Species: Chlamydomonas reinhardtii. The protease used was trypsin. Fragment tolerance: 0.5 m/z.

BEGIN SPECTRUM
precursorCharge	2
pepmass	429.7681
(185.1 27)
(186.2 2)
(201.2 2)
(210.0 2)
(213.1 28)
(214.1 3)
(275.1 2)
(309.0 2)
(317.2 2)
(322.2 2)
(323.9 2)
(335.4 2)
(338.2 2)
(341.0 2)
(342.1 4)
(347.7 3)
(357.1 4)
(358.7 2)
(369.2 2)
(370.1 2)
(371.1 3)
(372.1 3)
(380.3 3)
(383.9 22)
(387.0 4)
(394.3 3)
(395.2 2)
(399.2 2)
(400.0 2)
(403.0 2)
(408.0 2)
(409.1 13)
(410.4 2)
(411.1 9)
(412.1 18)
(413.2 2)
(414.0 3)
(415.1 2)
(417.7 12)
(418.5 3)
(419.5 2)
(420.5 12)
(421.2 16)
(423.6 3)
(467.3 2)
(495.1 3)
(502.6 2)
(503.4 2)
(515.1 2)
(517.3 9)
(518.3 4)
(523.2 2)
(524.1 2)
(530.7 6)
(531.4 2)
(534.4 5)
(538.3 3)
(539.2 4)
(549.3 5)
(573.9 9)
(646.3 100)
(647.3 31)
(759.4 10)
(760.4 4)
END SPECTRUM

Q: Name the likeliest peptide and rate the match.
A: VLESLGLK
Probability correct: 90%

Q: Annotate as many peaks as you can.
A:
185.1 a2
213.1 b2
317.2 y3
342.1 b3
411.1 b4-H2O
420.5 precursor-H2O++
517.3 y5
518.3 y5 13C
646.3 y6
647.3 y6 13C
759.4 y7
760.4 y7 13C